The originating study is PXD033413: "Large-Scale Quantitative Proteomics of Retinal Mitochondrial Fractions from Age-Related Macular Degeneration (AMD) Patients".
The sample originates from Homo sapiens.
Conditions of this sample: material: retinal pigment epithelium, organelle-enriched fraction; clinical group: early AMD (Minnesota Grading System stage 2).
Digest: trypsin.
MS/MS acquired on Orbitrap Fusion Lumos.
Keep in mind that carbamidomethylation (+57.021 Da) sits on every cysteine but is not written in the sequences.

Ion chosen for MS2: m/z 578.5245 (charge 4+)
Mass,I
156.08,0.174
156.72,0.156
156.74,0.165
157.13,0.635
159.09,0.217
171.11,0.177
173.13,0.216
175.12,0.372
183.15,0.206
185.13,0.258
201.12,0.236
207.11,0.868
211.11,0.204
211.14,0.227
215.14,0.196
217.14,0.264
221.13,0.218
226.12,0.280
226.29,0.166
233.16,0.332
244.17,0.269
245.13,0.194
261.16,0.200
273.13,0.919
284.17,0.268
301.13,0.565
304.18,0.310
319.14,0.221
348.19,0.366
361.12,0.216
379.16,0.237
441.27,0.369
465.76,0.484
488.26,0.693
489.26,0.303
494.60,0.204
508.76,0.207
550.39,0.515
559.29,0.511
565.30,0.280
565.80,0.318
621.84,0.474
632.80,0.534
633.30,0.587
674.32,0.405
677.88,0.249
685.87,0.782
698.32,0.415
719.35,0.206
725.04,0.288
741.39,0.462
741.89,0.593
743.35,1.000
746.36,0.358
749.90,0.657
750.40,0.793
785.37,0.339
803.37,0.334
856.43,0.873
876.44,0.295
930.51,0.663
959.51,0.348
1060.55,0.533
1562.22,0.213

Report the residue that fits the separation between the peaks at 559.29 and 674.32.
The observed gap, 115.03, agrees with the residue mass of aspartate (D), 115.03.

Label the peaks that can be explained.
y2 = 284.17, y5 = 559.29, y6 = 674.32, y7 = 803.37, y12++ = 719.35, b2 = 304.18, b4 = 488.26, b10++ = 632.80, b11++ = 698.32, y7-H2O = 785.37, b12-NH3++ = 746.36, b10++ M+1 = 633.30

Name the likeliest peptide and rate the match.
#1 RFPSQEEFKDMIEDAGFHK: near certain